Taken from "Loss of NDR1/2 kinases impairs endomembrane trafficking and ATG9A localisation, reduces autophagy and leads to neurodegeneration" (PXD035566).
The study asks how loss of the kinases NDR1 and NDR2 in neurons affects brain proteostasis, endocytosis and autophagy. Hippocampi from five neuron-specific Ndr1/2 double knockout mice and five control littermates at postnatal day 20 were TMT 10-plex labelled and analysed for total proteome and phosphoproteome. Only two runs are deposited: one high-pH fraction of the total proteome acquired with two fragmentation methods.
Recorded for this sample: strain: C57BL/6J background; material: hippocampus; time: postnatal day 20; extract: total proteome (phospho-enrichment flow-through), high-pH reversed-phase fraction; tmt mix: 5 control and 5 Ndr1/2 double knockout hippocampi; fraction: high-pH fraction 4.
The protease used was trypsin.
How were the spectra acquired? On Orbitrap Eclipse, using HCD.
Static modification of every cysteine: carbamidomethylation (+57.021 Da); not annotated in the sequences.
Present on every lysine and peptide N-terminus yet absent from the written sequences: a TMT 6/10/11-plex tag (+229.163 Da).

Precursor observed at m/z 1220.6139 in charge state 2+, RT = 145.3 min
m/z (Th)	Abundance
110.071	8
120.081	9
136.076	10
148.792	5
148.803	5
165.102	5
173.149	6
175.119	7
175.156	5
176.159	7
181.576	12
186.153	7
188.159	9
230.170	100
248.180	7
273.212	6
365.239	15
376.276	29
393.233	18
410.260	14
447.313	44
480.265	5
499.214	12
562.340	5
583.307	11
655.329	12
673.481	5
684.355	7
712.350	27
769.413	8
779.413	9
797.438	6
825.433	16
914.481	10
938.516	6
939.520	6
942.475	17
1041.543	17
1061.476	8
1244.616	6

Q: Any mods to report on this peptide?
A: Yes. Present: oxidation to kynurenine on W2 and oxidation on M10.

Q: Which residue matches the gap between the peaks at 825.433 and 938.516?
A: Taking the difference yields 113.083, in agreement with leucine or isoleucine (L/I), residue mass 113.084.

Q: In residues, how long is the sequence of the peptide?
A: Its length is 15 residues.

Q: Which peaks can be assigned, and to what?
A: 376.276 [y1], 447.313 [y2], 673.481 [y4], 393.233 [b1], 583.307 [b2], 712.350 [b3], 825.433 [b4], 938.516 [b5], 365.239 [a1], 684.355 [a3], 797.438 [a4], 136.076 [imm(Y)], 230.170 [cleaved tag], 939.520 [b5 isotope]

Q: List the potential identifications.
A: YW(+3.99)ELIYEDCM(+15.99)DLIAK (fairly high)

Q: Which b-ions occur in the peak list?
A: b1, b2, b3, b4 and b5.

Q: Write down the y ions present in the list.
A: y1, y2 and y4.

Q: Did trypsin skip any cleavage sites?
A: No, none.